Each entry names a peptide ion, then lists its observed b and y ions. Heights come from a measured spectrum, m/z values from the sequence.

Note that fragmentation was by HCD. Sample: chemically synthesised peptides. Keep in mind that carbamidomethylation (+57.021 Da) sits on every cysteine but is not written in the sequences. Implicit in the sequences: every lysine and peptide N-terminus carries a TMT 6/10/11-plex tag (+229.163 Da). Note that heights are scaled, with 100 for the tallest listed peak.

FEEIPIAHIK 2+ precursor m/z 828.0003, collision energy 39
376.2757,60 [y1];377.2386,14 [b1];454.3000,3 [y6++];489.3598,41 [y2];506.2812,25 [b2]
583.8240,4 [b8++];626.4187,30 [y3];635.3238,100 [b3];697.4558,24 [y4];748.4079,62 [b4]
810.5399,4 [y5];845.4606,9 [b5];907.5927,57 [y6];958.5447,16 [b6];1020.6767,7 [y7]
1029.5818,20 [b7];1149.7194,3 [y8];1166.6407,9 [b8];1278.7620,4 [y9];1279.7247,5 [b9]

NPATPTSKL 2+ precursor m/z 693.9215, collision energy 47
344.2131,100 [b1];387.7498,2 [y5++];441.2659,24 [b2];489.3598,13 [y2];512.3030,32 [b3]
576.3918,20 [y3];613.3507,16 [b4];677.4395,9 [y4];774.4922,41 [y5];875.5400,5 [y6]
946.5771,2 [y7];1043.6299,6 [y8]

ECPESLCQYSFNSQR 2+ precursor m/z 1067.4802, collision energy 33
175.1190,39 [y1];359.2128,100 [b1];390.2096,14 [y3];504.2525,17 [y4];519.2435,100 [b2]
616.2962,9 [b3];651.3209,14 [y5];738.3529,26 [y6];745.3388,41 [b4];832.3708,22 [b5]
888.3774,12 [y14++];901.4163,23 [y7];945.4549,29 [b6];1105.4856,20 [b7];1189.5055,24 [y9]
1233.5441,23 [b8];1302.5896,11 [y10];1389.6216,17 [y11];1615.7169,29 [y13]

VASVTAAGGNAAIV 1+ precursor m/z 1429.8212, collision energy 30
329.2386,31 [b1];400.2757,28 [b2];487.3078,48 [b3];586.3762,59 [b4];687.4238,76 [b5]
758.4610,90 [b6];829.4981,100 [b7];886.5195,38 [b8];943.5410,30 [b9];1057.5840,64 [b10]
1128.6211,65 [b11];1199.6582,85 [b12];1312.7422,43 [b13]

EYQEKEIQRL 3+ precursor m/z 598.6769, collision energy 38
132.1019,4 [y1];288.2030,8 [y2];359.2128,32 [b1];416.2616,16 [y3];508.3267,20 [y6++]
522.2761,16 [b2];529.3456,20 [y4];568.8212,40 [b5++];572.8480,8 [y7++];633.3425,100 [b6++]
636.8773,8 [y8++];650.3347,12 [b3];658.3882,8 [y5];689.8846,36 [b7++];718.4089,28 [y9++]
753.9139,36 [b8++];779.3773,12 [b4]

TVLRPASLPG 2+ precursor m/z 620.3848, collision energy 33
173.0921,100 [y2];286.1761,6 [y3];331.2179,15 [b1];430.2863,12 [b2];434.2843,5 [b6++]
477.8003,26 [b7++];534.3423,65 [b8++];541.2980,6 [y6];543.3704,11 [b3];582.8687,14 [b9++]
697.3992,4 [y7];699.4715,7 [b4];810.4832,9 [y8];909.5516,16 [y9];954.5934,5 [b7]
1067.6775,27 [b8]

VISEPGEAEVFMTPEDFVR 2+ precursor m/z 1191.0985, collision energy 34
175.1190,18 [y1];274.1874,2 [y2];329.2386,78 [b1];421.2558,61 [y3];442.3227,55 [b2]
529.3547,35 [b3];536.2827,12 [y4];658.3973,100 [b4];665.3253,2 [y5];755.4501,4 [b5]
762.3781,28 [y6];812.4716,3 [b6];862.4034,4 [y15++];863.4258,10 [y7];941.5141,19 [b7]
994.4662,9 [y8];1012.5513,7 [b8];1240.6622,24 [b10];1369.6456,6 [y11];1387.7307,8 [b11]
1440.6827,11 [y12];1518.7711,6 [b12];1569.7253,2 [y13];1619.8188,5 [b13];1626.7468,2 [y14]
1723.7996,34 [y15];1852.8422,4 [y16];1939.8743,6 [y17];1960.9412,2 [b16]

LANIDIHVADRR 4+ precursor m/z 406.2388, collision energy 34
166.1137,15 [y2++];175.1190,46 [y1];251.8087,20 [y6+++];259.1457,5 [y4++];289.5034,3 [y7+++]
308.6799,25 [y5++];331.2201,26 [y2];343.2543,70 [b1];377.2094,47 [y6++];414.2914,79 [b2]
433.7514,35 [y7++];446.2470,1 [y3];491.2649,28 [y8++];517.2841,7 [y4];528.3343,100 [b3]
547.8069,4 [y9++];616.3525,7 [y5];641.4184,5 [b4];756.4453,21 [b5];869.5294,1 [b6]

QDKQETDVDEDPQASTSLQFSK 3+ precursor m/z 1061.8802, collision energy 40
120.0811,4 [imm. F];358.2288,16 [b1];376.2757,65 [y1];415.7604,3 [b3++];463.3078,49 [y2]
473.2557,43 [b2];479.7897,10 [b4++];544.3110,24 [b5++];594.8349,8 [b6++];610.3762,60 [y3]
652.3483,100 [b7++];701.8826,10 [b8++];738.4348,36 [y4];759.3960,61 [b9++];823.9173,12 [b10++]
851.5188,18 [y5];881.4308,82 [b11++];929.9572,7 [b12++];938.5508,28 [y6];958.5722,9 [b4]
993.9865,8 [b13++];1039.5985,17 [y7];1087.6147,10 [b5];1126.6306,23 [y8];1197.6677,21 [y9]
1303.6895,24 [b7];1325.7262,6 [y10];1402.7578,7 [b8];1422.7791,13 [y11];1517.7848,5 [b9]

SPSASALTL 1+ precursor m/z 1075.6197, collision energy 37
233.1496,4 [y2];317.2022,100 [b1];414.2550,2 [b2];501.2870,36 [b3];572.3242,40 [b4]
659.3562,72 [b5];730.3933,59 [b6];759.4247,3 [y8];843.4774,25 [b7];944.5250,7 [b8]